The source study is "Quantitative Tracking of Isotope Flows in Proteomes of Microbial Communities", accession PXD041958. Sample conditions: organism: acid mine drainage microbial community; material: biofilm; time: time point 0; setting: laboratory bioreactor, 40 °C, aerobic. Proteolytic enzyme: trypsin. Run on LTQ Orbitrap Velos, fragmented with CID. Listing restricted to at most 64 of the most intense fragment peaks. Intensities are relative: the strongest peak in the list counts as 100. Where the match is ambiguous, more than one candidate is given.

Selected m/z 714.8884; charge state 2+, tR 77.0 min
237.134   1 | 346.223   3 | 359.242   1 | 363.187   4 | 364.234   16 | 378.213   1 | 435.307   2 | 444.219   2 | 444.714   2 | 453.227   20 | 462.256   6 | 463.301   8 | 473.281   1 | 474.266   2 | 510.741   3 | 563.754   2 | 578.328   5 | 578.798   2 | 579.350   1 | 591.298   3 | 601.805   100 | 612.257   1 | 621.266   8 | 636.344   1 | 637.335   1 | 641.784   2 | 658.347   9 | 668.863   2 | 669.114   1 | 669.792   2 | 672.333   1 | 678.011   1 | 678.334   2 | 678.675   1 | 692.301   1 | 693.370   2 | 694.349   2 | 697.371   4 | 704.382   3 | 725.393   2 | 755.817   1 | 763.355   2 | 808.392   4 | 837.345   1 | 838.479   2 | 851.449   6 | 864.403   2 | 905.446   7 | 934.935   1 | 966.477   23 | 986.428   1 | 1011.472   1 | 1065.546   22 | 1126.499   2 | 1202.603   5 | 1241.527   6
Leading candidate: ILHVDFLEVSEK
Match confidence: 0.99
PTMs: none
Calculated mass: 1427.7660 Da
Share of listed intensity explained: 68%
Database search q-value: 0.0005
Neutral mass: 1427.762 Da
Residues whose order the peaks leave open: S10-K12
Matched peaks: internal-HV = 237.134, b_3-H2O = 346.223, y_3 = 363.187, b_3 = 364.234, a_4 = 435.307, y_4 = 462.256, b_4 = 463.301, b_5 = 578.328, y_5 = 591.298, y_10++ = 601.805, y_11++ = 658.347, y_6 = 704.382, b_6 = 725.393, b_7 = 838.479, y_7 = 851.449, y_8 = 966.477, y_9 = 1065.546, y_10 = 1202.603